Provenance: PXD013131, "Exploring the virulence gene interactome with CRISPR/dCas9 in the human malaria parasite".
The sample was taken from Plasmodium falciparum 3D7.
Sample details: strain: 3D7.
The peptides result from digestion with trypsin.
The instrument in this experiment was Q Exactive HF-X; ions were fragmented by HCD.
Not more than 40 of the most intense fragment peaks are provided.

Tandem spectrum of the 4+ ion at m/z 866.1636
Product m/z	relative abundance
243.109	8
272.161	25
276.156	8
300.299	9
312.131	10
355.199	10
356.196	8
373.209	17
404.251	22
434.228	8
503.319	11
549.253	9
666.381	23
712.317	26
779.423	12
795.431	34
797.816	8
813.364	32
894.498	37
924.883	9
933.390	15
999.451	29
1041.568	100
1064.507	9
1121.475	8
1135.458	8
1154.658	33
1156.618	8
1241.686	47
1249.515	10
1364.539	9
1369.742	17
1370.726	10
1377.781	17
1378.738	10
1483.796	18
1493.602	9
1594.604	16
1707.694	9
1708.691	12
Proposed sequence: TGITEDNYNDRLNDEDINQSIFVEYVKEK
Est. probability: 0.99
Modifications: none
Theoretical neutral mass: 3460.6270 Da
Share of listed intensity explained: 61%
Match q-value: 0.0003
Taxon: Plasmodium falciparum
Annotation: int(NQ) = 243.109 | b3 = 272.161 | y2 = 276.156 | b4-18 = 355.199 | int(INQ) = 356.196 | b4 = 373.209 | y3 = 404.251 | y4 = 503.319 | y5 = 666.381 | y6 = 795.431 | y7 = 894.498 | b16-17^2+ = 924.883 | b16^2+ = 933.390 | y8 = 1041.568 | y9 = 1154.658 | y10 = 1241.686 | y11 = 1369.742 | y12 = 1483.796